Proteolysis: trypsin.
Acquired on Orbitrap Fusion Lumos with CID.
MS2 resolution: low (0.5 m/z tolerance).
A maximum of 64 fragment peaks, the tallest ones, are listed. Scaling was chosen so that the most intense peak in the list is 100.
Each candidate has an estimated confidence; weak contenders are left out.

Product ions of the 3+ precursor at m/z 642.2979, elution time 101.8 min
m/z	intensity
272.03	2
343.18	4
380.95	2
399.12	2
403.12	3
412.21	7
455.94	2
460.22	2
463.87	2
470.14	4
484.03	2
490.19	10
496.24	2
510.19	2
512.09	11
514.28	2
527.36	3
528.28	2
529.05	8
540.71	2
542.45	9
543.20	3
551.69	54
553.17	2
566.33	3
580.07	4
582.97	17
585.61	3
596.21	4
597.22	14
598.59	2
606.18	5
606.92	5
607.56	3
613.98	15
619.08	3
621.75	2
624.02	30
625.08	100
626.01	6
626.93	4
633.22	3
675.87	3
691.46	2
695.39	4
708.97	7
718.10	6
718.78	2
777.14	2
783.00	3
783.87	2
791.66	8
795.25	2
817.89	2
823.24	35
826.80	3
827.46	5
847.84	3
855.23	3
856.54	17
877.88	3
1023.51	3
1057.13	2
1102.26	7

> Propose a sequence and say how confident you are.
RTDYTWPC[Nethylmaleimide]TWFAPR
Certainty: very high

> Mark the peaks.
m/z 272.03: y2
m/z 343.18: y3
m/z 490.19: y4
m/z 551.69: y8^2
m/z 625.08: b9^2
m/z 695.39: y10^2
m/z 823.24: b6
m/z 827.46: b12^2

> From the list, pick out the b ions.
b6, b9 and b12.

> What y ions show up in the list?
y2, y3, y4, y8 and y10.

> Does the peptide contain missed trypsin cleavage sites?
1 (after R1).